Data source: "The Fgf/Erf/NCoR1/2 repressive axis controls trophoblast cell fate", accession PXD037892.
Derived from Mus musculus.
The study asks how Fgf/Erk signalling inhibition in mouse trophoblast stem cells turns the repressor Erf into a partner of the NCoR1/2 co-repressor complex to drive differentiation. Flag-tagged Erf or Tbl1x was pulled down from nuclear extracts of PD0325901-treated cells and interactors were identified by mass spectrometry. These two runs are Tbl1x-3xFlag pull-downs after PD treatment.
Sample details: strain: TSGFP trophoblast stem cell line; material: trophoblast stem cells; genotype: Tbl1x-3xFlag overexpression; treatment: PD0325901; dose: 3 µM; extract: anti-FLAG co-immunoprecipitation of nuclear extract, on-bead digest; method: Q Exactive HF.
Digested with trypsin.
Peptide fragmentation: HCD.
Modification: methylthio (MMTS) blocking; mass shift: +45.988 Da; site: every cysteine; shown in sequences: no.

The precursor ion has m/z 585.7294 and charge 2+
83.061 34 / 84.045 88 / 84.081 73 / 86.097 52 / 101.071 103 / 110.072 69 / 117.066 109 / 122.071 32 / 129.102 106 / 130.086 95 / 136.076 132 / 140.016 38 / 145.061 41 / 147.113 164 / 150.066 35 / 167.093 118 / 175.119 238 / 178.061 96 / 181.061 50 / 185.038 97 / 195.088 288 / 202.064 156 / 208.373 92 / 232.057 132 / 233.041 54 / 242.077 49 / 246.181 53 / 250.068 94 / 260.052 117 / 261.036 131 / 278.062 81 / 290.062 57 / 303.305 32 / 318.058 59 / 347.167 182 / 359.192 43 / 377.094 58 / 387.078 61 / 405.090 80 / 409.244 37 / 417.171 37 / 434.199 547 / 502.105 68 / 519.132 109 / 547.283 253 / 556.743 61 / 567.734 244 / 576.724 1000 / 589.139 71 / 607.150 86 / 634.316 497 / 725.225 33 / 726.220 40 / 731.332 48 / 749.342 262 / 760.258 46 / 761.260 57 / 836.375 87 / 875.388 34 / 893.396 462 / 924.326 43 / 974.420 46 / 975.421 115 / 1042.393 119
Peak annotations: 175.119 (y1 +R), 347.167 (y3 +GD), 434.199 (y4 +S), 547.283 (y5 +L), 634.316 (y6 +S), 749.342 (y7 +D), 836.375 (y8 +S), 893.396 (y9 +G), 1042.393 (y10 +C), 278.062 (b2 +QC), 417.171 (y4-17), 731.332 (y7-18), 875.388 (y9-18), 260.052 (b2-18), 261.036 (b2-17), 318.058 (b3-17), 405.090 (b4-17), 519.132 (b5-18), 607.150 (b6-17), 101.071 (a1), 250.068 (a2), 576.724 (precursor-18^2), 117.066 (int(GS-28)), 145.061 (int(GS)), 84.045 (imm Q-17), 86.097 (imm L/I)
Match: QCGSDSLSGDR - firm, 99%
Mods: only the fixed ones; Cleavages seen: 9 of 10; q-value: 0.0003; Protein: Histone deacetylase 1 (Hdac1, O09106); Position in protein: 260-270; Taxon: Mus musculus; Precursor neutral mass: 1169.444 Da; Termini: one end was not made by the enzyme